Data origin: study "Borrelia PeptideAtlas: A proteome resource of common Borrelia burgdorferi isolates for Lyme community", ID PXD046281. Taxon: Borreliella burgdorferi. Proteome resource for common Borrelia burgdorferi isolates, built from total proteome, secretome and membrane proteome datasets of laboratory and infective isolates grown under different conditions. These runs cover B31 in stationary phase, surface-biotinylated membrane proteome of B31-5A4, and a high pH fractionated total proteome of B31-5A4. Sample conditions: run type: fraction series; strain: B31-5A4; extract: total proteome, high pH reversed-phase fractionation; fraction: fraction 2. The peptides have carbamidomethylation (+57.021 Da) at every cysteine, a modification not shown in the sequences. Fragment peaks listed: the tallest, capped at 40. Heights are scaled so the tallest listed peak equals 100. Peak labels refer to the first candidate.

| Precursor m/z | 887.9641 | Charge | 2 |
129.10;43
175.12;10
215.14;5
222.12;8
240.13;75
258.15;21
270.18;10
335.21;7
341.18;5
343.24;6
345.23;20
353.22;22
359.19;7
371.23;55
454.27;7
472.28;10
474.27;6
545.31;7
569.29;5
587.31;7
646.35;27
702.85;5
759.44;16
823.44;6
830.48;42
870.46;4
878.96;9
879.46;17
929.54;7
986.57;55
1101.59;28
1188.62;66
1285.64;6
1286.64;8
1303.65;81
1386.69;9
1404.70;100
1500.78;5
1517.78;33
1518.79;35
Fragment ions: {"y1": 175.12, "y3": 345.23, "y4": 474.27, "y5": 545.31, "y6": 646.35, "y7": 759.44, "y8": 830.48, "precursor-H2O^2+": 878.96, "precursor-NH3^2+": 879.46, "y9": 929.54, "y10": 986.57, "y11": 1101.59, "y12": 1188.62}
Putative IDs:
  [Acetyl]-KITW[Oxidation]SDGVAITAEGIR, probability 0.90
Modified residues: acetylation on the N-terminus and oxidation on W4
Theoretical neutral mass: 1773.9261 Da
Mass error: -7.0 ppm
Bond coverage: 11 of 15